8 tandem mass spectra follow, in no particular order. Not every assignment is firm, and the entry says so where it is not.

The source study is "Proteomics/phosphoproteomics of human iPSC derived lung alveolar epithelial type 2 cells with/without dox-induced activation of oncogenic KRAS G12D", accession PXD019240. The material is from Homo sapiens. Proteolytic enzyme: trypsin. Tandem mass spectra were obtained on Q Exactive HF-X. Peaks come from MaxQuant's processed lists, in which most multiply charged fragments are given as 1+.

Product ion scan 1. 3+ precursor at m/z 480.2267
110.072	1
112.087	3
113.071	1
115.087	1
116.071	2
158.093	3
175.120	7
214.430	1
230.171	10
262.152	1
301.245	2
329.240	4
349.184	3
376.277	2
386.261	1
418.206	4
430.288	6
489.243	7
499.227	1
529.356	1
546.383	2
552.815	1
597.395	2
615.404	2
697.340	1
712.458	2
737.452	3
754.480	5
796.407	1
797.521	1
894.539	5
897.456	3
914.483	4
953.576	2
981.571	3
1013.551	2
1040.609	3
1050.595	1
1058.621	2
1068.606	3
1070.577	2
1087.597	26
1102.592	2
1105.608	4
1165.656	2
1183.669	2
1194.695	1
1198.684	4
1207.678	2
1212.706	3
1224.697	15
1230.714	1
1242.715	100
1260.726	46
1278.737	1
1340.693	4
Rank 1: (tmt)-VTVS(ph)RAS(ph)SSR
Probability correct: 0.85
Other contenders: (tmt)-VTVS(ph)RASS(ph)SR (0.05)
Localization is not certain.
Monoisotopic mass: 1437.6581 Da; Share of listed intensity explained: 18%; Cleavages seen: 6 of 9; Protein match: Lamin-B1 (LMNB1, P20700); Protein positions: 398-407
Assigned peaks (top candidate):
175.120 y1
262.152 y2
349.184 y3
329.240 b1
430.288 b2
529.356 b3
158.093 y1-NH3
418.206 y4-H3PO4
489.243 y5-H3PO4
754.480 b5-H3PO4
301.245 a1
112.087 immonium R-NH3
230.171 tag ion

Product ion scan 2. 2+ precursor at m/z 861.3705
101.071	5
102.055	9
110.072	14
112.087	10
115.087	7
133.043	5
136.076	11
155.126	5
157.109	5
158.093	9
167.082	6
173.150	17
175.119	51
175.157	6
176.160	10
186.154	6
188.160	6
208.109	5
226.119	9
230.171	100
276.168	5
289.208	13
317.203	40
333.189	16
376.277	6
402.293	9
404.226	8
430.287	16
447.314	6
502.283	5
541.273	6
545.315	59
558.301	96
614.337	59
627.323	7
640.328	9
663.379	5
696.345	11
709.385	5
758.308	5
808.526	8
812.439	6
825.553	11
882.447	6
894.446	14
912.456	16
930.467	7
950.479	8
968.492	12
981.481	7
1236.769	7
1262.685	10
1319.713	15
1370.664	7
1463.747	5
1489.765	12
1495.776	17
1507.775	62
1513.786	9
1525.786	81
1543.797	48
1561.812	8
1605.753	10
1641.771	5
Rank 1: (tmt)-SLDS(ph)PTSS(ph)PGAGTR
Probability correct: 0.95
Monoisotopic mass: 1720.7273 Da; Share of listed intensity explained: 50%; Cleavages seen: 8 of 13; Protein match: GEM-interacting protein (GMIP, Q9P107); Protein positions: 434-447
Assigned peaks:
175.119 y1
276.168 y2
333.189 y3
404.226 y4
558.301 y6
317.203 b1
430.287 b2
545.315 b3
157.109 y1-H2O
158.093 y1-NH3
541.273 y6-NH3
627.323 y7-H3PO4
912.456 y10-H3PO4
614.337 b4-H3PO4
812.439 b6-H3PO4
289.208 a1
402.293 a2
226.119 internal PGA
112.087 immonium R-NH3
230.171 tag ion

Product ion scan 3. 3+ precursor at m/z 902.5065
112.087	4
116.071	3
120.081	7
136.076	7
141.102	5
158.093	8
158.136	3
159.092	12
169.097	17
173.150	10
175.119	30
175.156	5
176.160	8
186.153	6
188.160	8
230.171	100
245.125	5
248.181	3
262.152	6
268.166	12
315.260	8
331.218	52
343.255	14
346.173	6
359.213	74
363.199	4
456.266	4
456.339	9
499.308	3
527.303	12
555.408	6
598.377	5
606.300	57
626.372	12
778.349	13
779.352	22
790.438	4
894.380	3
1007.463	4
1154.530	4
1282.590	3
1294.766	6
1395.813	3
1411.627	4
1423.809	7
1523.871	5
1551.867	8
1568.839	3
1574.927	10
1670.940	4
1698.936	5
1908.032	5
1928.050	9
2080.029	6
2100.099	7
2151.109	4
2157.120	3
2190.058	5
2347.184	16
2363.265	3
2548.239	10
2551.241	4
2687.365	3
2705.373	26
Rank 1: (tmt)-ILVAGDSMDSVK(tmt)QSAALC(cam)LLR
Probability correct: 0.90
Monoisotopic mass: 2704.5021 Da; Share of listed intensity explained: 28%; Cleavages seen: 6 of 20; Protein match: AP-2 complex subunit alpha-1 (AP2A1, O95782); Protein positions: 154-174
Assigned peaks:
175.119 y1
1574.927 y12
1908.032 y15
2151.109 y18
2363.265 y20
343.255 b1
456.339 b2
555.408 b3
158.093 y1-NH3
315.260 a1
112.087 immonium R-NH3
230.171 tag ion

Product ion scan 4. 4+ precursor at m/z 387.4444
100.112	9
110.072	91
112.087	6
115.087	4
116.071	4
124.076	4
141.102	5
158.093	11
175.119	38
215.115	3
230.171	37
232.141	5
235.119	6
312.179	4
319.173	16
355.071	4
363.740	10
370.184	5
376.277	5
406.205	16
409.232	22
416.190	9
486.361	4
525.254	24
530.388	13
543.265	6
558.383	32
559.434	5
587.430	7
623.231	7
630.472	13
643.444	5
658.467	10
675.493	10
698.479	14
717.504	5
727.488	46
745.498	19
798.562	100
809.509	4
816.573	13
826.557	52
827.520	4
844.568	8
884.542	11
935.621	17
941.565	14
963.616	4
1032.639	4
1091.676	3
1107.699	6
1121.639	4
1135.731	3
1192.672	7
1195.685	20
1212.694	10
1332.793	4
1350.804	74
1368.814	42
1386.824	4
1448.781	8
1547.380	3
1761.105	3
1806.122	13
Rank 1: (tmt)-K(tmt)AS(ph)VHS(ph)SGR
Probability correct: 0.99
Monoisotopic mass: 1545.7472 Da; Share of listed intensity explained: 39%; Cleavages seen: 6 of 8; Protein match: FACT complex subunit SPT16 (SUPT16H, Q9Y5B9); Protein positions: 1021-1029
Assigned peaks:
175.119 y1
232.141 y2
319.173 y3
623.231 y5
587.430 b1
658.467 b2
158.093 y1-NH3
215.115 y2-NH3
525.254 y5-H3PO4
727.488 b3-H3PO4
826.557 b4-H3PO4
963.616 b5-H3PO4
559.434 a1
630.472 a2
110.072 immonium H
112.087 immonium R-NH3
230.171 tag ion

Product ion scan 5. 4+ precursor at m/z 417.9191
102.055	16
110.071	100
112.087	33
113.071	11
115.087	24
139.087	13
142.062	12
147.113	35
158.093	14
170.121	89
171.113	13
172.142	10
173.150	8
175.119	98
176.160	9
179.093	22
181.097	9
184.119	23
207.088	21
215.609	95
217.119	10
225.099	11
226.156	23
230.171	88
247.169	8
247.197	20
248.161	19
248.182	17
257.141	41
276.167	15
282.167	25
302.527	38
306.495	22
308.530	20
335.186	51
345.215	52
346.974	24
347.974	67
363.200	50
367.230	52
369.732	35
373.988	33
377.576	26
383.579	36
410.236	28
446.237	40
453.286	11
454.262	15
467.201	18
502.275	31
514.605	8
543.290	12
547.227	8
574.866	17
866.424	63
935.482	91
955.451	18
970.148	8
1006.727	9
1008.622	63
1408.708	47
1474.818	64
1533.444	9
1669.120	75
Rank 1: (tmt)-HSHS(ph)HS(ph)PM(ox)STR
Probability correct: 0.90
Other contenders: (tmt)-HSHSHS(ph)PM(ox)S(ph)TR (0.05)
Localization is not certain.
Monoisotopic mass: 1667.6480 Da; Share of listed intensity explained: 26%; Cleavages seen: 5 of 10; Protein match: Transformer-2 protein homolog beta (TRA2B, P62995); Protein positions: 94-104
Assigned peaks (top candidate):
175.119 y1
276.167 y2
363.200 y3
367.230 b1
184.119 b1 2+
454.262 b2
158.093 y1-NH3
446.237 y4-CH4SO
543.290 y5-CH4SO
110.071 immonium H
112.087 immonium R-NH3
230.171 tag ion

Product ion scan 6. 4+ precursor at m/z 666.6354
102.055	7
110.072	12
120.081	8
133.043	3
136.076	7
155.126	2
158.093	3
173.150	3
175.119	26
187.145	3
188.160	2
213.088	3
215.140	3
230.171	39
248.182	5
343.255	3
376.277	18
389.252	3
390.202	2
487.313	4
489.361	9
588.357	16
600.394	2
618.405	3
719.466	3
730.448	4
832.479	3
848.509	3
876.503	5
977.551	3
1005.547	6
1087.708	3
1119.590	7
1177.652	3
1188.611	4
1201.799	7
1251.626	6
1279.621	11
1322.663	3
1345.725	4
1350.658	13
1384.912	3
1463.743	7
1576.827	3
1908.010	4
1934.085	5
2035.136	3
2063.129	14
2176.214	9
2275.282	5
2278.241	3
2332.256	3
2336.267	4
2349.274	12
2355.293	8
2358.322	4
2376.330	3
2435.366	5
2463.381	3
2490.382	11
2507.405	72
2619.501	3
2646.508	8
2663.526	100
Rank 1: (tmt)-C(cam)K(tmt)EENC(cam)AILK(tmt)ELVTLR
Probability correct: 0.99
Monoisotopic mass: 2662.5119 Da; Share of listed intensity explained: 55%; Cleavages seen: 14 of 15; Protein match: Thimet oligopeptidase (THOP1, P52888); Protein positions: 248-263
Assigned peaks:
175.119 y1
389.252 y3
730.448 y6
1087.708 y7
1384.912 y10
390.202 b1
876.503 b3
1005.547 b4
1119.590 b5
1279.621 b6
1350.658 b7
1463.743 b8
1576.827 b9
1934.085 b10
2063.129 b11
2176.214 b12
2275.282 b13
2376.330 b14
158.093 y1-NH3
2358.322 b14-H2O
719.466 a2
848.509 a3
977.551 a4
1251.626 a6
1322.663 a7
2035.136 a11
2663.526 prec
600.394 internal LK(tmt)E
102.055 immonium E
133.043 immonium C(cam)
230.171 tag ion

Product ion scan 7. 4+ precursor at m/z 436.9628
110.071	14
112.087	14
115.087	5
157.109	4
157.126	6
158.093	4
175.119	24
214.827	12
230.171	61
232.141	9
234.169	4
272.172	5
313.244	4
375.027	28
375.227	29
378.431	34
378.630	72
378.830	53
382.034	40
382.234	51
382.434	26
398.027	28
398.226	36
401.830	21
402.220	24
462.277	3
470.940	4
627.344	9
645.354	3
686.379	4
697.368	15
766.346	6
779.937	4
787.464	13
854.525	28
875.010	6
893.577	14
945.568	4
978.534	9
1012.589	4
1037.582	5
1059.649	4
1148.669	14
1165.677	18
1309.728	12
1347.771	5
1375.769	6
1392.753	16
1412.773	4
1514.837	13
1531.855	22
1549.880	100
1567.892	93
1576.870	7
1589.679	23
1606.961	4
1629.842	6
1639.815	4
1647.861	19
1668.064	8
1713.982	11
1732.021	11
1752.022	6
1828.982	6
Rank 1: (tmt)-GDSRS(ph)PS(ph)HK(tmt)R
Probability correct: 0.65
Other contenders: (tmt)-GDS(ph)RSPS(ph)HK(tmt)R (0.20); (tmt)-GDS(ph)RS(ph)PSHK(tmt)R (0.05)
Localization is not certain.
Protein match: Serine/arginine repetitive matrix protein 2 (SRRM2, Q9UQ35); Protein positions: 2725-2734
Assigned peaks (top candidate):
175.119 y1
402.220 b2
645.354 b4
157.109 y1-H2O
158.093 y1-NH3
627.344 b4-H2O
110.071 immonium H
112.087 immonium R-NH3
230.171 tag ion

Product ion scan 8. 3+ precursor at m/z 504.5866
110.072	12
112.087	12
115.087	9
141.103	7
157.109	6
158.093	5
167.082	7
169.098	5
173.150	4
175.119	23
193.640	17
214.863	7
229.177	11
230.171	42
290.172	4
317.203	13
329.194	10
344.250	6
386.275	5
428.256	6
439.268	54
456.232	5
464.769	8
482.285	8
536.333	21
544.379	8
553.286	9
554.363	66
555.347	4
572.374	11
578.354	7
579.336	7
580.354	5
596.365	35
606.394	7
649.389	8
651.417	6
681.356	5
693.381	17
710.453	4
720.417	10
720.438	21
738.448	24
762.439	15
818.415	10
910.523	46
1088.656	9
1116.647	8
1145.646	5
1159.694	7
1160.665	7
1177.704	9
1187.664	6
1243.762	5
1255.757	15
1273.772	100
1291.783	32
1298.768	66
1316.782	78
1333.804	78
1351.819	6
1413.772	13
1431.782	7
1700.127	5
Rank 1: (tmt)-RVS(ph)PS(ph)PPRAR
Probability correct: 0.99
Monoisotopic mass: 1510.7374 Da; Share of listed intensity explained: 24%; Cleavages seen: 3 of 9; Protein match: Zinc finger protein 318 (ZNF318, Q5VUA4); Protein positions: 77-86
Assigned peaks:
175.119 y1
596.365 y5
386.275 b1
193.640 b1 2+
157.109 y1-H2O
158.093 y1-NH3
482.285 y4-NH3
579.336 y5-NH3
290.172 y5-NH3 2+
762.439 y7-H3PO4
554.363 b3-H3PO4
651.417 b4-H3PO4
818.415 b5-H3PO4
112.087 immonium R-NH3
230.171 tag ion